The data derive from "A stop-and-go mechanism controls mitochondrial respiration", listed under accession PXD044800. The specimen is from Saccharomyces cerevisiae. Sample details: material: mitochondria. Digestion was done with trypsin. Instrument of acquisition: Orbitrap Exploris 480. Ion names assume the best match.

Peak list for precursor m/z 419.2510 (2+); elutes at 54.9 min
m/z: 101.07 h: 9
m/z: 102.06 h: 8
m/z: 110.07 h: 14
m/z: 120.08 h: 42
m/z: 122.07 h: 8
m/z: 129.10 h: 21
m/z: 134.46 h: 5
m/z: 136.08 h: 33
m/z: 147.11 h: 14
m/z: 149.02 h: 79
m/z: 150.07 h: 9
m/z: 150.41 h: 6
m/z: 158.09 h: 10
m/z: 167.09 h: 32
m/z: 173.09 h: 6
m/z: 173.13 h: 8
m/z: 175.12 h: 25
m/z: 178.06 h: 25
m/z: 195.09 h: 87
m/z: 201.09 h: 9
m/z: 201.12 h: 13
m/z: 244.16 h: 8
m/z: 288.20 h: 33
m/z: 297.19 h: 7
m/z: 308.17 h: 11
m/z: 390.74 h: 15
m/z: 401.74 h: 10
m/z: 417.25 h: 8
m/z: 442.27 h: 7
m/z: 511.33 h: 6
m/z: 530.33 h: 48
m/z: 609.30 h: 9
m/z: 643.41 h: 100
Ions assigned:
Imm-E: 102.06
Imm-H: 110.07
y1-17: 158.09
a2: 167.09
y1: 175.12
b2: 195.09
y2: 288.20
b3: 308.17
y6^2: 390.74
y3: 417.25
y4: 530.33
y5: 643.41
Assignment: GHIIEIR - 99%
Modified residues: none
Chemical formula: C37H64N12O10
Calculated mass: 836.4868 Da
Bond coverage: 6 of 6
Protein's organism: Saccharomyces cerevisiae
Order not fixed by the main ion series: none